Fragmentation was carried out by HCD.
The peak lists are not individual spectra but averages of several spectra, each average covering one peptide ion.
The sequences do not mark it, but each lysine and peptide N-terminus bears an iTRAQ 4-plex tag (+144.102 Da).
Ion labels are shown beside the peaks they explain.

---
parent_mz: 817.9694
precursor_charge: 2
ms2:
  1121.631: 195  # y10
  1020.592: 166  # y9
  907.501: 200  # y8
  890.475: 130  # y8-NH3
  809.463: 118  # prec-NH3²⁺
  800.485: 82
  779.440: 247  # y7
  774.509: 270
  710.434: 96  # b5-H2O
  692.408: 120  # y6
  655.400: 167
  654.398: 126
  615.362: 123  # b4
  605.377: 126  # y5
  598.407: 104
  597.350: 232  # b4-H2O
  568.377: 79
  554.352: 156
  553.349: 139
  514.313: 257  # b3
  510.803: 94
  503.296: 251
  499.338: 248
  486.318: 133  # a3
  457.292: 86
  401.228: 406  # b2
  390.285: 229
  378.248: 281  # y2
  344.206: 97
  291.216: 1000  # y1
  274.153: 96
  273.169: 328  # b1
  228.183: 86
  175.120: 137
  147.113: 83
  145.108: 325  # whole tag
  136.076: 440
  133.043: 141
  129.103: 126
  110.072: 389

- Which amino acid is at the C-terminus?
  Lysine (K)

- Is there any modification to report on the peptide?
  No, nothing to report.

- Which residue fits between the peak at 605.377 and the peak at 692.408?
  The separation is 87.031, consistent with serine (S) at residue mass 87.032.

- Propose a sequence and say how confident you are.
  1. QQITIQSSGGLSK | secure, 99%

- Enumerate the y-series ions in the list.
  y1, y2, y5, y6, y7, y8, y9 and y10.